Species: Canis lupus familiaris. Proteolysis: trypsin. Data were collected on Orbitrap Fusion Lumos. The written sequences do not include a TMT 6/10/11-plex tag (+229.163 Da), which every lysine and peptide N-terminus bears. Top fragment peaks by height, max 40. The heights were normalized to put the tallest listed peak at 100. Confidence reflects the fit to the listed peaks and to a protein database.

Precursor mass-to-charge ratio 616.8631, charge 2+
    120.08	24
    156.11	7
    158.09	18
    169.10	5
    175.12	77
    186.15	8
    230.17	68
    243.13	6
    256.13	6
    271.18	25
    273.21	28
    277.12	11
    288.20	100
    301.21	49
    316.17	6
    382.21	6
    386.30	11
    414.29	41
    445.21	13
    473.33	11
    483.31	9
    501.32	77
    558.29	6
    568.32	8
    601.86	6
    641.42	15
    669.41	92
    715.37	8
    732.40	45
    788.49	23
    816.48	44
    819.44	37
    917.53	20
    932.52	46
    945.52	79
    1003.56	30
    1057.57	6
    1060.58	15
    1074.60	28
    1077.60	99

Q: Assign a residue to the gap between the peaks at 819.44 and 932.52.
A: With a residue mass of 113.08, leucine or isoleucine (L/I) matches the gap of 113.08.

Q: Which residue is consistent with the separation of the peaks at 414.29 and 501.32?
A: The residue mass of serine (S) is 87.03, which matches the gap of 87.03.

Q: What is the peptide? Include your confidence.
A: ALSPAFELR (confidence 99%)

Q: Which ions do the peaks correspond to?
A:
175.12: y1
288.20: y2
732.40: y6
819.44: y7
932.52: y8
301.21: b1
414.29: b2
501.32: b3
669.41: b5
816.48: b6
945.52: b7
158.09: y1-NH3
271.18: y2-NH3
715.37: y6-NH3
483.31: b3-H2O
273.21: a1
386.30: a2
473.33: a3
641.42: a5
788.49: a6
917.53: a7
169.10: int(PA)
243.13: int(EL)
256.13: int(SPA)
277.12: int(FE)
316.17: int(PAF)
445.21: int(PAFE)
558.29: int(PAFEL)
120.08: imm(F)
230.17: tag ion

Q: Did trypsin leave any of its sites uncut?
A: Count: 0.

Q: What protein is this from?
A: Nicastrin (NCSTN, A0A8I3QNM5), residues 839 to 847 (shared; other genes: 1).